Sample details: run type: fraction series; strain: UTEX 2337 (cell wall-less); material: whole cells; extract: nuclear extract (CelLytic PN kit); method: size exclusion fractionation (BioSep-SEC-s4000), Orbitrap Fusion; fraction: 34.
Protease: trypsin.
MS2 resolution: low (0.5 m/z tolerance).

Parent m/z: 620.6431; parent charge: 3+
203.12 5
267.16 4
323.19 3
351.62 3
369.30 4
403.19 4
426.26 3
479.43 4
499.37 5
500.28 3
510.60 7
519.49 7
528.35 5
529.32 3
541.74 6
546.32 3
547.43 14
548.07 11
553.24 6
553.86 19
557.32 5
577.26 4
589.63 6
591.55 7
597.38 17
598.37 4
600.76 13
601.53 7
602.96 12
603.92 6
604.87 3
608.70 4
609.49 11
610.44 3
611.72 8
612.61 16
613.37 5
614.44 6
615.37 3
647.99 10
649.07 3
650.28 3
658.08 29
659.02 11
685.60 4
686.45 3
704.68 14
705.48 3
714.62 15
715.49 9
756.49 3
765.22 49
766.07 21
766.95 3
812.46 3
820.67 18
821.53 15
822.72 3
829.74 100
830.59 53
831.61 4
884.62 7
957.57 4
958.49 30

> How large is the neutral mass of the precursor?
It comes to 1858.907 Da, via (m/z − 1.00728) × 3.

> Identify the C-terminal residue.
R (arginine).

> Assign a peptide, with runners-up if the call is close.
AMETLNYHVVNGKPMR
Confidence: 99%

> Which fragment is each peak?
203.12 -> b2; 403.19 -> y3; 519.49 -> y9²⁺; 546.32 -> b5; 597.38 -> y15³⁺; 600.76 -> y10²⁺; 658.08 -> y11²⁺; 714.62 -> y12²⁺; 765.22 -> y13²⁺; 820.67 -> y14-H2O²⁺; 829.74 -> y14²⁺

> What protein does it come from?
Polyadenylate-binding protein (CHLRE_01g039300v5, A0A2K3E7A5), residues 83 to 98; number of other genes with the same peptide: 1.